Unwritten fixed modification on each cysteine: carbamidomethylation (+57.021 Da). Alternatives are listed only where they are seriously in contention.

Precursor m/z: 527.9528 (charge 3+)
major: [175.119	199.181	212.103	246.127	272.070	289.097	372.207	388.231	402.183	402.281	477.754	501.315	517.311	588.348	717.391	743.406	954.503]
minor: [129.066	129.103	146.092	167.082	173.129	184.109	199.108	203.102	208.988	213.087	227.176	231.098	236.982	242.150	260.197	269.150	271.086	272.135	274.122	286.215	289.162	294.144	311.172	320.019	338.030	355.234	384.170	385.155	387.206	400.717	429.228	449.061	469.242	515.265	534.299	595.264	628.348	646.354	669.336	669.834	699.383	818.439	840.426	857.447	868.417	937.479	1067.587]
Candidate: LLQCLPNPEDVKR
Conf.: near certain
Modified residues: only the fixed ones; Molecular formula: C68H116N20O21S; Theoretical neutral mass: 1580.8345 Da; Precursor error: +1.3 ppm; Explained intensity: 59%; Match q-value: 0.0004; Observed mass: 1580.837 Da
Fragment annotation: 175.119 = y_1, 184.109 = internal PN-CO, 199.181 = a_2, 212.103 = internal PN, 227.176 = b_2, 242.150 = internal LQ, 246.127 = internal CL-CO, 274.122 = internal CL, 289.097 = internal QC, 355.234 = b_3, 372.207 = y_6++, 402.183 = internal LQC, 402.281 = y_3, 429.228 = y_7++, 469.242 = y_8-NH3++, 477.754 = y_8++, 515.265 = b_4, 517.311 = y_4, 534.299 = y_9++, 628.348 = b_5, 646.354 = y_5, 669.336 = y_11-H2O++, 669.834 = y_11-NH3++, 743.406 = y_6, 840.426 = y_7-NH3, 857.447 = y_7, 937.479 = y_8-NH3, 954.503 = y_8, 1067.587 = y_9

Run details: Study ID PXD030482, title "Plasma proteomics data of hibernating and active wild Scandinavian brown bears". Taxonomy: Ursus arctos arctos. Recorded for this sample: material: blood plasma (EDTA); extract: 50K MWCO filter permeate. Peptides were produced with trypsin as the protease. Fragmentation: HCD; instrument: Q Exactive HF.